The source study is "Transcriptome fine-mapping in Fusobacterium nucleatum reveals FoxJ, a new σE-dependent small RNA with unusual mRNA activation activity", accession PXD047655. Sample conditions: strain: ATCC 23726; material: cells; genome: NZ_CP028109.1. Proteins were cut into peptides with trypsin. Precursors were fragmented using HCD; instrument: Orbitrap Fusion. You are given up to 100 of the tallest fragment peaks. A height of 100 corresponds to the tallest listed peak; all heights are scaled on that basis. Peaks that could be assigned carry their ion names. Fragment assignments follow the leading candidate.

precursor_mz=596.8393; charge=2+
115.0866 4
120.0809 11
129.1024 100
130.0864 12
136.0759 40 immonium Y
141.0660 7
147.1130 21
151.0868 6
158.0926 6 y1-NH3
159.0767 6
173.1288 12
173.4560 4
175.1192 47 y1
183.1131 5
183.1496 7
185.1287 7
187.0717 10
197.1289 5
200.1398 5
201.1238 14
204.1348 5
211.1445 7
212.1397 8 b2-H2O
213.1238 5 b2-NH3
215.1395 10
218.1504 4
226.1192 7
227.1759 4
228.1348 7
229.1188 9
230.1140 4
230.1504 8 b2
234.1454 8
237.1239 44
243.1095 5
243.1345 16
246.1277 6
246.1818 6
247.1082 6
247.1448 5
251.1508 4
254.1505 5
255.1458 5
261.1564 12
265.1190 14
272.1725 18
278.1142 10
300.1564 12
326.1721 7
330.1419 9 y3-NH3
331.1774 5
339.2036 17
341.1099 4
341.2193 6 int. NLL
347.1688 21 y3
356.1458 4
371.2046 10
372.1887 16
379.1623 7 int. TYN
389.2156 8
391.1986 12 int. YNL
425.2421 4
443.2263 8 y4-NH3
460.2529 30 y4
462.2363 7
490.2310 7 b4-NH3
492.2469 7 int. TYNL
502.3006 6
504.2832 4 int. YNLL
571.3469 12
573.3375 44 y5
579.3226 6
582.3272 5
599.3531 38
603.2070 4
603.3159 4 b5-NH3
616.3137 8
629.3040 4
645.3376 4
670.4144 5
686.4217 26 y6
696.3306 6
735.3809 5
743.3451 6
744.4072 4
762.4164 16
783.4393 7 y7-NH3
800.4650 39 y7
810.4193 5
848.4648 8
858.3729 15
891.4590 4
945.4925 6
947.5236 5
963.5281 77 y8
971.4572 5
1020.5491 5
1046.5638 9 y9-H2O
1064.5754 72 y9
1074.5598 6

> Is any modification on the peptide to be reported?
No, there is none to report.

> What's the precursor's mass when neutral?
The calculation (m/z − 1.00728) × 2 returns 1191.664 Da.

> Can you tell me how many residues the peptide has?
Number of residues: 10.

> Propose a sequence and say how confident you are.
  KTYNLLIGDR (confident, 99%)
Likely co-fragmented peptide: ADLEYPLQNK (2+), giving y1 147.1130, b2 187.0717, y2 261.1564, b3 300.1564, y3 389.2156, y4 502.3006, y5 599.3531, y6 762.4164, y7 891.4590